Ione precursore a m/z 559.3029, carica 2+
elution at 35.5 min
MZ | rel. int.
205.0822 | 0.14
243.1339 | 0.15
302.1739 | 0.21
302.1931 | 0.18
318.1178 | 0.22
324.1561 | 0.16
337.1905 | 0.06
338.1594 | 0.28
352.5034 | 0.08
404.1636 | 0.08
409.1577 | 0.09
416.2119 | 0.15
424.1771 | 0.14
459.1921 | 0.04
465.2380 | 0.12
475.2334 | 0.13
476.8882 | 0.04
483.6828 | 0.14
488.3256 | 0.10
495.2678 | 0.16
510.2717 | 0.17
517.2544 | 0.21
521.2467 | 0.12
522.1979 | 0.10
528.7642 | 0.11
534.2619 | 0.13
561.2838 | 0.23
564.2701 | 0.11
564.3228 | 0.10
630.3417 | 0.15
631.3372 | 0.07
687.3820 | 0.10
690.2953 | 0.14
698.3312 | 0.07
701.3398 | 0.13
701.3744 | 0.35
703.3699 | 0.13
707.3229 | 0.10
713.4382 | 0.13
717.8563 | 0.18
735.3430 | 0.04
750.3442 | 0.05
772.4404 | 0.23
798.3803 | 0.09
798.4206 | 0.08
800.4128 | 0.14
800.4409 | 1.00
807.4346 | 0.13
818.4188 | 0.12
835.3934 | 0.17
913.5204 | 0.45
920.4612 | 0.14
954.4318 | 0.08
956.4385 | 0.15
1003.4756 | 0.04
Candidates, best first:
* HHEILAVLEG (prob. 99%)
Modified residues: none | Error: -1.4 ppm | Intensity explained: 28% | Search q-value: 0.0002 | Protein match: DUF2199 domain-containing protein (CCNA_03290, A0A0H3CBZ4) | Residues: 149-158 | Observed mass: 1116.591 Da | Residues the ladder does not order: H1-E3, E9-G10
Fragment matches: 205.0822: y2, 404.1636: b3, 517.2544: b4, 630.3417: b5, 701.3744: b6, 800.4409: b7, 913.5204: b8

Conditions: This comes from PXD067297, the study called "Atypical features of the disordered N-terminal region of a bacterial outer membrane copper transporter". The sample was sourced from Caulobacter vibrioides NA1000. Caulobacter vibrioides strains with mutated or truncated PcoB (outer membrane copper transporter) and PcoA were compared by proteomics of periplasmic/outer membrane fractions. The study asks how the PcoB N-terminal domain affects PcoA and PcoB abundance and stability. Sample conditions: strain: NA1000; medium: PYE. Protease: trypsin. MS used: timsTOF Pro.